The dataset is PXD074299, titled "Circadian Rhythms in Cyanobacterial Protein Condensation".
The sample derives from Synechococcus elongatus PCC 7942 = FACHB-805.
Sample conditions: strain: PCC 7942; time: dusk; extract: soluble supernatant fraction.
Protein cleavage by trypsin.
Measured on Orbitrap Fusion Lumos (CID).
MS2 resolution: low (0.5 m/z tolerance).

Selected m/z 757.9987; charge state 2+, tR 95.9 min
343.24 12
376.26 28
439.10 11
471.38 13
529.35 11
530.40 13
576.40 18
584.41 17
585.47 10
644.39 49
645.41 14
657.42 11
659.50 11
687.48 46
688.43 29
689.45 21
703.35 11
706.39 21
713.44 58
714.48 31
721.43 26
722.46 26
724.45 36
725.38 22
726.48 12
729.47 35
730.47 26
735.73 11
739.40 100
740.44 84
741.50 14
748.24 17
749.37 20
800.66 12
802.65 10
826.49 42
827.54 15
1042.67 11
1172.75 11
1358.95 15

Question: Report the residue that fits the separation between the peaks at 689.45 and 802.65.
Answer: Peak-to-peak difference 113.20; matches leucine or isoleucine (L/I), residue mass 113.08.

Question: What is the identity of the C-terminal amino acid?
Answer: K (lysine).

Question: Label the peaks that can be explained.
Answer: 376.26 y1 +K[+229.1629], 576.40 y3 +TV, 689.45 y4 +L, 802.65 y5 +L, 530.40 y7²⁺ +QE, 1172.75 y8 +L, 343.24 b1 +[+229.1629]-I, 584.41 b3 +LQ, 713.44 b4 +E, 826.49 b5 +L, 1042.67 y7-NH3, 714.48 b4 isotope, 827.54 b5 isotope

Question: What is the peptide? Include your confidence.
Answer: [+229.1629]-ILQELLTVK[+229.1629]
Conf.: firm

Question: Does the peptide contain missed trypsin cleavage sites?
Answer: Missed sites: 0.

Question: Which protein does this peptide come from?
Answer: DNA-directed RNA polymerase subunit beta (rpoB, Q31N17), residues 1003 to 1011 (other genes whose proteins hold it: 1).

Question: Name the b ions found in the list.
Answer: b1, b3, b4 and b5.

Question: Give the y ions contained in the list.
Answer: y1, y3, y4, y5, y7 and y8.